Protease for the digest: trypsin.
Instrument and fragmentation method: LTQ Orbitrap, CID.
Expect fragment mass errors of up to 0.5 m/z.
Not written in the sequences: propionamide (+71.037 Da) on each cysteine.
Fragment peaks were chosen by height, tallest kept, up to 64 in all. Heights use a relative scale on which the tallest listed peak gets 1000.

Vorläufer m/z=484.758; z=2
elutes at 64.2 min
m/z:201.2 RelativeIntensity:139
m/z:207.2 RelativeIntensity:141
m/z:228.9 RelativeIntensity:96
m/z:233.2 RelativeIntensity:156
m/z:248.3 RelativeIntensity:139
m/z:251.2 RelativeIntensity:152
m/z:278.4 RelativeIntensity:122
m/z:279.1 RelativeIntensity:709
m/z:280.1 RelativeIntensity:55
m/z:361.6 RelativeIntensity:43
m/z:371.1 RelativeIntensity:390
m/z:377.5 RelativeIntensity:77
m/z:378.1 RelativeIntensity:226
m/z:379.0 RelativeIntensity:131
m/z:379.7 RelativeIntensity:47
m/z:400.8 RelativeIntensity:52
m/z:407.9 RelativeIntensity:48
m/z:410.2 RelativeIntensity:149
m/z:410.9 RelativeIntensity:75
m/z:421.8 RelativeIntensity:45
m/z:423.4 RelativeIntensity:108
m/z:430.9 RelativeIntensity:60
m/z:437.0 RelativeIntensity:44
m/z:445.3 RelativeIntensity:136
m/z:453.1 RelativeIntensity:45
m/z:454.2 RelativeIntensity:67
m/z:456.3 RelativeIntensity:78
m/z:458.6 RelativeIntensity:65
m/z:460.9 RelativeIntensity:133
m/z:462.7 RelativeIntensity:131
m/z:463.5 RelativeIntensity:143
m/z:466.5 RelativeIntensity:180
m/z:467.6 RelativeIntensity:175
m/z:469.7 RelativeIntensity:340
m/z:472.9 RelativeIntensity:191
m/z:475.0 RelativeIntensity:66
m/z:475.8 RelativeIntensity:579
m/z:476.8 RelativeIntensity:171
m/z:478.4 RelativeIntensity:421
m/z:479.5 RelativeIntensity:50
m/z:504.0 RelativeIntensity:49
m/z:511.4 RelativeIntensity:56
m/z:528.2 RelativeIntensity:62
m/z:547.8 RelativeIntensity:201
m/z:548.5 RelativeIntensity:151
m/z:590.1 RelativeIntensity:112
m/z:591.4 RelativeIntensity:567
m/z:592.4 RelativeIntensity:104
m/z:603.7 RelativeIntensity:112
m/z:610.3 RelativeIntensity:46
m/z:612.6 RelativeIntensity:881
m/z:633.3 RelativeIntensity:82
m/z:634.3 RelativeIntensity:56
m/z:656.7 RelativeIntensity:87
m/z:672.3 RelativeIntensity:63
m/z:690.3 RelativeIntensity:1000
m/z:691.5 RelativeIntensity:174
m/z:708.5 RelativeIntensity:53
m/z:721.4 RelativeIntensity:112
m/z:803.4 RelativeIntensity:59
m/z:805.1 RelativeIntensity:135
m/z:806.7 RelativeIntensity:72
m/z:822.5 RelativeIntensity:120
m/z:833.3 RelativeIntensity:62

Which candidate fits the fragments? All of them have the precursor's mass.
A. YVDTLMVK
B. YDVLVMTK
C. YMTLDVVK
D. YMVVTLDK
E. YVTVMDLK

Option B. The b and y ion matches total 7 for A, 11 for B, 2 for C, 3 for D and 3 for E.

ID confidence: 99%
Matched peaks: y2 = 248.3, a2 = 251.2, b2 = 279.1, b3 = 378.1, prec-H2O++ = 475.8, y4 = 478.4, y4 iso1 = 479.5, y5 = 591.4, y5 iso1 = 592.4, y6-H2O = 672.3, y6 = 690.3, y6 iso1 = 691.5, b6 = 721.4, b7 = 822.5